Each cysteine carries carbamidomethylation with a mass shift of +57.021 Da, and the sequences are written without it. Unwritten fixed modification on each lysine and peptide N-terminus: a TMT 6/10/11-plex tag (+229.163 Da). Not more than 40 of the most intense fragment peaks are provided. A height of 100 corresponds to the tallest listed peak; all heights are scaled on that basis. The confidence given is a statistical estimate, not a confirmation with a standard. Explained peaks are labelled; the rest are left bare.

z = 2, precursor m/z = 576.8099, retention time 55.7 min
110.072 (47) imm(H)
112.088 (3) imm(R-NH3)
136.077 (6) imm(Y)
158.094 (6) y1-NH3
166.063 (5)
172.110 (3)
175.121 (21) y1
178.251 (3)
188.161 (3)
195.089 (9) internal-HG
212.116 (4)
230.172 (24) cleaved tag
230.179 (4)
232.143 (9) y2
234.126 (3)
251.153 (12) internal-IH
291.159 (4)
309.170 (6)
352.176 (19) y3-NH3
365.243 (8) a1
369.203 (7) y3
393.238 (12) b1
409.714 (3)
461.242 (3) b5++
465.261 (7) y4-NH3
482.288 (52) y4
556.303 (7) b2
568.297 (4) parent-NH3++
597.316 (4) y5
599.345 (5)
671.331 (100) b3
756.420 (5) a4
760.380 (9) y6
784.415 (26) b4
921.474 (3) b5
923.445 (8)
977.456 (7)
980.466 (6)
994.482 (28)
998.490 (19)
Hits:
1. YYDIHGR (very strong, 99%)
Modified residues: only the fixed ones
Chemical formula: C50[13C]4H78N13[15N]O14
Theoretical neutral mass: 1151.5926 Da
Explained intensity: 78%
Protein: Aconitate hydratase domain protein (Dhaf_1133, B8FZW9)
Protein's organism: Desulfitobacterium hafniense
Order not fixed by the main ion series: none

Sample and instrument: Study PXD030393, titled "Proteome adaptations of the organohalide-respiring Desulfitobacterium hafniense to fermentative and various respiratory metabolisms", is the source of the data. Sample species: Desulfitobacterium hafniense DCB-2. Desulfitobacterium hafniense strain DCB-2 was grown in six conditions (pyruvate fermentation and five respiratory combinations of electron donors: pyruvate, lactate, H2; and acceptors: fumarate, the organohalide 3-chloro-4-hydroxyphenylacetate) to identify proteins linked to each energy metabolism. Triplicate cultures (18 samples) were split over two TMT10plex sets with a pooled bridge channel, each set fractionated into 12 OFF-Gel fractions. The sample: strain: DCB-2; material: cells; extract: OFF-Gel peptide fraction; fraction: 10. The peptides come from proteins digested with trypsin. Instrument: Orbitrap Fusion Lumos; fragmentation: HCD.